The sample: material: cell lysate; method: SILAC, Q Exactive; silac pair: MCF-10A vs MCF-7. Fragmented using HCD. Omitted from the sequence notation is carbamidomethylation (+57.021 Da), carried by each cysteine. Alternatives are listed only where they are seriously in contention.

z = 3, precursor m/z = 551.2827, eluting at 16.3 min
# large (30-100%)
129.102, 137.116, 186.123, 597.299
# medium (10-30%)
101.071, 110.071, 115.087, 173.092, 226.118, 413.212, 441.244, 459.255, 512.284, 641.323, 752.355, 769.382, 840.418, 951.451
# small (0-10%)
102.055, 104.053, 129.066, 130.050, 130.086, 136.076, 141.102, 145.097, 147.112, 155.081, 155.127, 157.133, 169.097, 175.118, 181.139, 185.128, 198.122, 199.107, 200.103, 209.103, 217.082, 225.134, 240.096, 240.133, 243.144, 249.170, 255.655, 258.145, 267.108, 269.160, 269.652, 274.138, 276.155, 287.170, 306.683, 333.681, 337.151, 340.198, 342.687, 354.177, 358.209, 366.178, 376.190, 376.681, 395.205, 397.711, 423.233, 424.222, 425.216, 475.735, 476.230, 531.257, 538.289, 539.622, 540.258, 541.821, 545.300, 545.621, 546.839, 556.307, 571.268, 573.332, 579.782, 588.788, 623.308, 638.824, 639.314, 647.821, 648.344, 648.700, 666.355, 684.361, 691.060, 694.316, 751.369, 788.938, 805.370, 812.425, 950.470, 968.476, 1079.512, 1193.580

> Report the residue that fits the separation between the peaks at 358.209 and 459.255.
The step is 101.046; threonine (T) has residue mass 101.048 and matches it.

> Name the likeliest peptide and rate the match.
1. GKTATPQQAQEVHEK - 99%

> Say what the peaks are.
immonium Q = 101.071 | immonium E = 102.055 | immonium H = 110.071 | y1-H2O = 129.102 | y1-NH3 = 130.086 | TA-CO internal = 145.097 | y1 = 147.112 | TA-H2O internal = 155.081 | b2-NH3 = 169.097 | TA internal = 173.092 | b2 = 186.123 | PQ-CO internal = 198.122 | TP internal = 199.107 | QA internal = 200.103 | PQ internal = 226.118 | y2-H2O = 258.145 | HE internal = 267.108 | b3-H2O = 269.160 | b6-H2O++ = 269.652 | TAT internal = 274.138 | y2 = 276.155 | b3 = 287.170 | b7-H2O++ = 333.681 | b4-H2O = 340.198 | b7++ = 342.687 | PQQ internal = 354.177 | b4 = 358.209 | EVH internal = 366.178 | y6-H2O++ = 376.190 | y6-NH3++ = 376.681 | y3-H2O = 395.205 | b8-H2O++ = 397.711 | y3 = 413.212 | PQQA internal = 425.216 | b5-H2O = 441.244 | b5 = 459.255 | y8-H2O++ = 475.735 | y8-NH3++ = 476.230 | y4 = 512.284 | y9-NH3++ = 540.258 | b6 = 556.307 | y10-NH3++ = 588.788 | y10++ = 597.299 | y5-H2O = 623.308 | y5 = 641.323 | y11++ = 647.821 | b7-H2O = 666.355 | b7 = 684.361 | y6-H2O = 751.369 | y6-NH3 = 752.355 | y6 = 769.382 | b8 = 812.425 | y7 = 840.418 | y8-H2O = 950.470 | y8-NH3 = 951.451 | y8 = 968.476 | y9-NH3 = 1079.512 | y10 = 1193.580

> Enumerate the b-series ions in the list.
b2, b3, b4, b5, b6, b7 and b8.